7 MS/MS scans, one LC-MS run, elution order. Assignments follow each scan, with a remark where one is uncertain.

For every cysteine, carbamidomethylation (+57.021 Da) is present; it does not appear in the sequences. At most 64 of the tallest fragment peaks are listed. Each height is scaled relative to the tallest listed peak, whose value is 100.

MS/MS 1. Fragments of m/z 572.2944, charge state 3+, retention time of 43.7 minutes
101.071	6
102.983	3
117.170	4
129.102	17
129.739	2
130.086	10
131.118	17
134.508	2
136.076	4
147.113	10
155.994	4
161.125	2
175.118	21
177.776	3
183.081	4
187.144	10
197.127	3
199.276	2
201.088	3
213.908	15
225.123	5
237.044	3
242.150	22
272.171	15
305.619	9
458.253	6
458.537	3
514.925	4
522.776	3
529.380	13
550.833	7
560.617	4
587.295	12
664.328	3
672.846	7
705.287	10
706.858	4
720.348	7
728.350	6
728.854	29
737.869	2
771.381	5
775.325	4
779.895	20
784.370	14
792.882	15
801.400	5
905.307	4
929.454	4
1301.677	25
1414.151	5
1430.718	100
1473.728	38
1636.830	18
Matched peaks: 175.118 -> y1 | 458.253 -> y7^2+ | 522.776 -> y8^2+ | 587.295 -> y9^2+ | 672.846 -> y10^2+ | 1473.728 -> y11 | 801.400 -> y12^2+ | 242.150 -> b2 | 664.328 -> y10-17^2+ | 728.854 -> y11-17^2+ | 792.882 -> y12-17^2+ | 225.123 -> b2-17 | 101.071 -> immonium Q
Match: LQEK(+43.01)EELRELNDR
P(correct): 90%
Runners-up: n/a
Modifications: carbamylation on K4; Elemental formula: C70H119N23O27; Calculated mass: 1713.8646 Da; Precursor mass error: -1.9 ppm; Bond coverage: 7 of 12; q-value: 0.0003; Measured neutral mass: 1713.861 Da; Order taken from the database: L7-D12

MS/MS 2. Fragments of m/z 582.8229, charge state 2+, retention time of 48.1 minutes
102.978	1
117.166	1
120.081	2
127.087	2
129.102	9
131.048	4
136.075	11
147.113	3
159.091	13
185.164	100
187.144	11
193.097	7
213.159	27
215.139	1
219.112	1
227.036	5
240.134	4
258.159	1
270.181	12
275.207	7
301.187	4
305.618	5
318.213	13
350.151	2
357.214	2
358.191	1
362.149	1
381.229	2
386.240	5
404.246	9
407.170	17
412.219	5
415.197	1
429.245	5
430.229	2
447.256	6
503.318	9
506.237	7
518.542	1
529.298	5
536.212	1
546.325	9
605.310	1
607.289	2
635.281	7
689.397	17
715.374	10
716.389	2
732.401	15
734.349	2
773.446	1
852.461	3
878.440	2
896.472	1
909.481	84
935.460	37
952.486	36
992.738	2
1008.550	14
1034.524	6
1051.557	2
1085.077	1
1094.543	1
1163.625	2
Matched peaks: 147.113 -> y1 | 318.213 -> y2 | 447.256 -> y3 | 546.325 -> y4 | 732.401 -> y5 | 952.486 -> y7 | 1051.557 -> y8 | 213.159 -> b2 | 270.181 -> b3 | 129.102 -> y1-18 | 301.187 -> y2-17 | 429.245 -> y3-18 | 430.229 -> y3-17 | 529.298 -> y4-17 | 715.374 -> y5-17 | 358.191 -> y5-17^2+ | 878.440 -> y6-17 | 935.460 -> y7-17 | 1034.524 -> y8-17 | 185.164 -> a2 | 350.151 -> YW internal | 407.170 -> GYW internal | 415.197 -> WVE internal | 506.237 -> VGYW internal | 136.075 -> immonium Y | 159.091 -> immonium W
Match: IVGYWVEK(+43.01)K
P(correct): 90%
Runners-up: n/a
Modifications: carbamylation on K8; Elemental formula: C56H85N13O14; Calculated mass: 1163.6339 Da; Precursor mass error: -2.3 ppm; Bond coverage: 8 of 8; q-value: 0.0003; Measured neutral mass: 1163.631 Da; Order taken from the database: none

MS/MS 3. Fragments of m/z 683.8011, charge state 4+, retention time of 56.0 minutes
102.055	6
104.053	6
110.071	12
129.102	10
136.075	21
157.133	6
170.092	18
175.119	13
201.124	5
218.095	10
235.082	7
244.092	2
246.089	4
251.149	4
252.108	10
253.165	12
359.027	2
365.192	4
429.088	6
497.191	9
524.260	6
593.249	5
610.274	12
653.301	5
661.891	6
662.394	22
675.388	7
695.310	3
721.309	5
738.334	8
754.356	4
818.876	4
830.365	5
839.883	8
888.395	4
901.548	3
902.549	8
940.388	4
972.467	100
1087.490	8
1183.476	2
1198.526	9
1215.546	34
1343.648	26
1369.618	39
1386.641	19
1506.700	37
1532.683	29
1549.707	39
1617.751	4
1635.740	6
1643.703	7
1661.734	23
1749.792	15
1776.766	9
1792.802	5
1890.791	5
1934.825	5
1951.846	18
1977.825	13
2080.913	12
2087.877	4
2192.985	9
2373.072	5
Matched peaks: 175.119 -> y1 | 524.260 -> y3 | 653.301 -> y4 | 972.467 -> y6 | 1087.490 -> y7 | 1215.546 -> y8 | 1386.641 -> y9 | 1549.707 -> y10 | 839.883 -> y11^2+ | 1792.802 -> y12 | 2373.072 -> y17 | 246.089 -> b2 | 497.191 -> b4 | 610.274 -> b5 | 738.334 -> b6 | 940.388 -> b8 | 1183.476 -> b10 | 1198.526 -> y8-17 | 1369.618 -> y9-17 | 1532.683 -> y10-17 | 1661.734 -> y11-17 | 888.395 -> y12-17^2+ | 1890.791 -> y13-17 | 1977.825 -> y14-17 | 593.249 -> b5-17 | 721.309 -> b6-17 | 218.095 -> a2 | 244.092 -> NE internal | 251.149 -> HI internal | 252.108 -> NH internal | 365.192 -> NHI internal | 102.055 -> immonium E | 104.053 -> immonium M | 110.071 -> immonium H | 136.075 -> immonium Y
Match: NMNHIQSDNEYK(+43.01)QDYREWYR
P(correct): 80%
Runners-up: n/a
Measured neutral mass: 2731.175 Da

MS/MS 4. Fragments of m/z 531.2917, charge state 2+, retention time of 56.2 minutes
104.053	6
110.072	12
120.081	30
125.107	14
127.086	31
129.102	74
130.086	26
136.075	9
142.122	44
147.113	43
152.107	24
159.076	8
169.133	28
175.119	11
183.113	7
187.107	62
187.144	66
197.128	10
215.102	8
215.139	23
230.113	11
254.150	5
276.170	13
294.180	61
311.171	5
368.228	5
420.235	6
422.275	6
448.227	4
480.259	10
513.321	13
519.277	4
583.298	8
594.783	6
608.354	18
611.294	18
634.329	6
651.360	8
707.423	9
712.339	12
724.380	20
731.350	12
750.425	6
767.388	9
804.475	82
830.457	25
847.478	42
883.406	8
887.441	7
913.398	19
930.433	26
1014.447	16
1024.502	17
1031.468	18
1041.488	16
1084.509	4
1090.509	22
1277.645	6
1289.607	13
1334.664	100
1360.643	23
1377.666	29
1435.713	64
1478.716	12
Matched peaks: 147.113 -> y1 | 294.180 -> y2 | 480.259 -> y3 | 651.360 -> y4 | 750.425 -> y5 | 847.478 -> y6 | 215.102 -> b2 | 129.102 -> y1-18 | 130.086 -> y1-17 | 276.170 -> y2-18 | 634.329 -> y4-17 | 830.457 -> y6-17 | 187.107 -> a2 | 368.228 -> PVK(+43.01) internal | 120.081 -> immonium F
Match: DVPVK(+43.01)WFK
P(correct): 85%
Runners-up: n/a
Modifications: carbamylation on K5; Elemental formula: C52H76N12O12; Calculated mass: 1060.5706 Da; Precursor mass error: -1.6 ppm; Bond coverage: 6 of 7; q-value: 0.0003; Measured neutral mass: 1060.569 Da; Order taken from the database: D1-V2

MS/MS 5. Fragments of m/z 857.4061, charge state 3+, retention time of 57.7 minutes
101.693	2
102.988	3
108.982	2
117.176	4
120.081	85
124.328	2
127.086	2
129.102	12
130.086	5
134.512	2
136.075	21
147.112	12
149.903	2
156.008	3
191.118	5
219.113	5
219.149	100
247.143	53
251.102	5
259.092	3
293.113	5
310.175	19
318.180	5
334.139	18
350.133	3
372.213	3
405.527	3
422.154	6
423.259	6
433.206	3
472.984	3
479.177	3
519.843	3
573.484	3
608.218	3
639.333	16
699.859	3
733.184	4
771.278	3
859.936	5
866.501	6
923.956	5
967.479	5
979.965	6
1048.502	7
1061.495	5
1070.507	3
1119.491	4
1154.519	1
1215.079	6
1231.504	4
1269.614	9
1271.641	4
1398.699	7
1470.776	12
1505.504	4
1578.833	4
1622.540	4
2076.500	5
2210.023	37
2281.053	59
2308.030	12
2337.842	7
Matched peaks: 147.112 -> y1 | 310.175 -> y2 | 423.259 -> y3 | 639.333 -> y5 | 866.501 -> y7 | 1269.614 -> y10 | 247.143 -> b2 | 318.180 -> b3 | 433.206 -> b4 | 129.102 -> y1-18 | 130.086 -> y1-17 | 219.149 -> a2 | 191.118 -> FA-28 internal | 219.113 -> FA internal | 259.092 -> EE internal | 293.113 -> YE internal | 334.139 -> FAD internal | 350.133 -> ADY internal | 422.154 -> YEE internal | 479.177 -> ADYE internal | 120.081 -> immonium F | 136.075 -> immonium Y
Match: VFADYEEYIK(+42.01)CQDKVSELYK with an M+1 precursor
P(correct): 90%
Runners-up: n/a
Modifications: acetylation on K10; Elemental formula: C117H173N25O38S; Calculated mass: 2568.2094 Da; Bond coverage: 9 of 19; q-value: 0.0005; Measured neutral mass: 2569.196 Da (M+1 peak); Order taken from the database: V1-F2, Y5-K10, C11-D13, K14-V15, S16-E17

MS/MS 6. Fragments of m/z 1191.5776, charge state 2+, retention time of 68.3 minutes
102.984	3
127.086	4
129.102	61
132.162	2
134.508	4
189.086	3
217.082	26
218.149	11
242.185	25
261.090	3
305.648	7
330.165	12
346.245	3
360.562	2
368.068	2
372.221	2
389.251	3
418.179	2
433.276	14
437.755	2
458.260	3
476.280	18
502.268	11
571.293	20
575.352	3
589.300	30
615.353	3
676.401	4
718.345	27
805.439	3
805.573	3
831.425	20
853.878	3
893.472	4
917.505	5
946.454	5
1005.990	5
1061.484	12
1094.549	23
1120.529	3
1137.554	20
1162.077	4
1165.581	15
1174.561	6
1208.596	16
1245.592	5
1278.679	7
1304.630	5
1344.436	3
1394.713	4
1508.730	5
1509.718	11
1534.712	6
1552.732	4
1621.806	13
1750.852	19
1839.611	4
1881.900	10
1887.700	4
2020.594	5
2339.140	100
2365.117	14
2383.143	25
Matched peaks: 218.149 -> y2 | 389.251 -> y3 | 476.280 -> y4 | 575.352 -> y5 | 676.401 -> y6 | 805.439 -> y7 | 1137.554 -> y10 | 1208.596 -> y11 | 217.082 -> b2 | 330.165 -> b3 | 458.260 -> b4 | 589.300 -> b5 | 718.345 -> b6 | 831.425 -> b7 | 946.454 -> b8 | 1061.484 -> b9 | 1174.561 -> b10 | 1245.592 -> b11 | 853.878 -> b15^2+ | 129.102 -> y1-18 | 372.221 -> y3-17 | 1120.529 -> y10-17 | 1534.712 -> y14-17 | 571.293 -> b5-18 | 189.086 -> a2 | 502.268 -> ELKM internal
Match: SELKMEIDDLASNMETVSK(+43.01)AK
P(correct): 90%
Runners-up: n/a
Modifications: carbamylation on K19; Elemental formula: C98H168N26O38S2; Calculated mass: 2381.1454 Da; Precursor mass error: -2.0 ppm; Bond coverage: 16 of 20; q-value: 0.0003; Measured neutral mass: 2381.141 Da; Order taken from the database: S1-E2, S12-M14, A20-K21

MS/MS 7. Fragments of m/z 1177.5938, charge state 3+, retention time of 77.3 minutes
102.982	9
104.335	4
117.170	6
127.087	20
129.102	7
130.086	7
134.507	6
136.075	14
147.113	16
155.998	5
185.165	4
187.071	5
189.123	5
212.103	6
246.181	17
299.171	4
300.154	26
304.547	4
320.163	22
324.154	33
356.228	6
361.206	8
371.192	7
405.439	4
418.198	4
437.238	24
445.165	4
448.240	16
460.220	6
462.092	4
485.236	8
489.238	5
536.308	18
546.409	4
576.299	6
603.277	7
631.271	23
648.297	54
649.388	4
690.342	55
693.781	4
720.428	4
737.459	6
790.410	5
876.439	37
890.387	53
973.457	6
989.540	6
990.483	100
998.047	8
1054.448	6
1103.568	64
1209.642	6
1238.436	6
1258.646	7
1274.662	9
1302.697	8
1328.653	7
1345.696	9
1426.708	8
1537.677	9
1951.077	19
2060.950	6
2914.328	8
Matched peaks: 147.113 -> y1 | 246.181 -> y2 | 361.206 -> y3 | 448.240 -> y4 | 576.299 -> y5 | 690.342 -> y6 | 876.439 -> y8 | 990.483 -> y9 | 1103.568 -> y10 | 187.071 -> b2 | 300.154 -> b3 | 371.192 -> b4 | 485.236 -> b5 | 648.297 -> b6 | 1537.677 -> b14 | 129.102 -> y1-18 | 130.086 -> y1-17 | 973.457 -> y9-17 | 631.271 -> b6-17 | 212.103 -> PN internal | 299.171 -> LAN internal | 324.154 -> PPE internal | 437.238 -> PPEI internal | 445.165 -> NQSD internal | 460.220 -> PNFT internal | 536.308 -> PPEIV internal | 649.388 -> PPEIVL internal | 136.075 -> immonium Y
Match: DALANYPNFTSVEDPPEIVLAK(+42.01)INSVNQSDVK with an M+1 precursor
P(correct): 90%
Runners-up: n/a
Modifications: acetylation on K22; Elemental formula: C156H245N39O54; Calculated mass: 3528.7624 Da; Bond coverage: 15 of 31; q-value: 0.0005; Measured neutral mass: 3529.760 Da (M+1 peak); Order taken from the database: D1-A2, P7-D14, P15-K22, S25-V26

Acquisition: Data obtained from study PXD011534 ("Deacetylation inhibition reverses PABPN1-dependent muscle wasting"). The analysed material came from Mus musculus. The sample: genotype: PABPN1 knockdown (shRNA); extract: acetyl-lysine peptide enrichment. Proteins were proteolysed with trypsin. Instrument = Q Exactive.